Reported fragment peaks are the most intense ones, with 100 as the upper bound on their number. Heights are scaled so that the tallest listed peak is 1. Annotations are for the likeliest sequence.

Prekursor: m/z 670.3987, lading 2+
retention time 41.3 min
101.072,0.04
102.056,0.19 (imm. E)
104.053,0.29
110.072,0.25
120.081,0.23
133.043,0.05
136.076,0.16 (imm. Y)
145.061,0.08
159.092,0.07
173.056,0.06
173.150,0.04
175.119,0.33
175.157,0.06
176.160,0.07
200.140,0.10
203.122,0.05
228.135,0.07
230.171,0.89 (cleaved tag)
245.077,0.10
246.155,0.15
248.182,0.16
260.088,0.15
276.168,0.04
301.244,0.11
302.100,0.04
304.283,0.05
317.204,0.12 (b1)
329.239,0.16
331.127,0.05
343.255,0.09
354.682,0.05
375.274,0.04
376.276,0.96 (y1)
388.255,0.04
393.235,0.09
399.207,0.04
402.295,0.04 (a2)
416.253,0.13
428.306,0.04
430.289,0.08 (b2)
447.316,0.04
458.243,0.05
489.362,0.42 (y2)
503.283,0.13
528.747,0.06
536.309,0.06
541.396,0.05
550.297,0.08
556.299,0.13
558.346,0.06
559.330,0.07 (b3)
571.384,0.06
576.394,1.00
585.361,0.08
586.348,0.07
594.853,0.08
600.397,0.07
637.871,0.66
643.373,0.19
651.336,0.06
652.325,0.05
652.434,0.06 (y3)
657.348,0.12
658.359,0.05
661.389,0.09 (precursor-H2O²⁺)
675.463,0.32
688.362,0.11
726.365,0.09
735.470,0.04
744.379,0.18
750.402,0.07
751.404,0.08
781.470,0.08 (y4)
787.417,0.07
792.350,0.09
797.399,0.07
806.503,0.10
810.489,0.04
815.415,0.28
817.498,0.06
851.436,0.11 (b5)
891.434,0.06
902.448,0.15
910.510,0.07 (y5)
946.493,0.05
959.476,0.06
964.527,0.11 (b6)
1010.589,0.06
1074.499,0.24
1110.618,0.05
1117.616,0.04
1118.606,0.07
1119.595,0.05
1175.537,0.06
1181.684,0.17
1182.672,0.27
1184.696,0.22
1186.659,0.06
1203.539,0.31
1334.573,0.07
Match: [TMT6plex]-SIEEYLK[TMT6plex]
Estimated probability: 0.80
Close rivals: [TMT6plex]-SLEEYIK[TMT6plex] (0.20)
Mass alone cannot separate the I and L versions.
Observed mass: 1338.783 Da
Further peaks fit a co-eluting peptide: [TMT6plex]-YYTSASGDEMVSLK[TMT6plex], 3+, precursor 670.35. Ions: 556.299 -> b2, 576.394 -> y3, 657.348 -> b3, 675.463 -> y4, 744.379 -> b4, 806.503 -> y5, 815.415 -> b5, 902.448 -> b6, 959.476 -> b7, 1074.499 -> b8, 1203.539 -> b9

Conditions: The sample comes from Rattus norvegicus. Sample details: material: adenohypophysis; multiplexed conditions: negative control and GnRH (gonadorelin) treated. Digestion of the proteins employed trypsin. Acquisition details: instrument Q Exactive HF, fragmentation HCD.